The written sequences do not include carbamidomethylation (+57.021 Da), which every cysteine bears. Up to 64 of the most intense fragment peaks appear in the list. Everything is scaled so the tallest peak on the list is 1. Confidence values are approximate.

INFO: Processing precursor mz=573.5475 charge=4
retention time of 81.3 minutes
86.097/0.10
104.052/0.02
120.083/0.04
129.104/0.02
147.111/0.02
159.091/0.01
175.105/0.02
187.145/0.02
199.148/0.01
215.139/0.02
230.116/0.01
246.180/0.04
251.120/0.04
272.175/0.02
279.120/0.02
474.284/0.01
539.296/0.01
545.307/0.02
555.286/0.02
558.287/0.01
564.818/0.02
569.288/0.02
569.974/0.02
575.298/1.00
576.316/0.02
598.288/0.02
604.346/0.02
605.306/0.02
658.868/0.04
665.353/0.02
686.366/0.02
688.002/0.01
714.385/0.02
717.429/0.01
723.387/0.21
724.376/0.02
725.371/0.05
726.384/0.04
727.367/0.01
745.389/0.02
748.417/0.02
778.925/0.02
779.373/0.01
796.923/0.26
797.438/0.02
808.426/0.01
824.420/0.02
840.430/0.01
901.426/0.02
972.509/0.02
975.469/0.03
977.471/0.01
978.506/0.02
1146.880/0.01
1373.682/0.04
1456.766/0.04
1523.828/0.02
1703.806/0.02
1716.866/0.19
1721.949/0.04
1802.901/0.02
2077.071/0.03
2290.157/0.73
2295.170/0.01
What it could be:
1) LTQFWIQHQMFDNKLDVK 90%
Mods: none | Elemental formula: C106H159N27O28S | Matched intensity: 10% | Backbone bonds with an ion: 7 of 17 | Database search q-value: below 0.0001 | Stretches of unproven order: L1-T2, Q3-W5, I6-Q9, F11-K14, L15-D16
Fragment assignments: 86.10 (imm(L/I)); 246.18 (y2); 120.08 (imm(F)); 2077.07 (y16); 215.14 (b2); 147.11 (y1); 187.15 (a2); 569.29 (p-NH3^4); 104.05 (imm(M)); 978.51 (y8); 555.29 (y9^2); 808.43 (y13^2); 779.37 (b12-H2O^2); 474.28 (y4); 159.09 (imm(W))

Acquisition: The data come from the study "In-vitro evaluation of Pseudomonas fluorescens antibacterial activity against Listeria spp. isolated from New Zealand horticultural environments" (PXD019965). organism=Pseudomonas fluorescens. Sample conditions: material: cells; medium: BHI broth; time: 24 h growth; extract: whole-cell lysate, tryptic digest. The proteins were cleaved with trypsin. The instrument was TripleTOF 6600.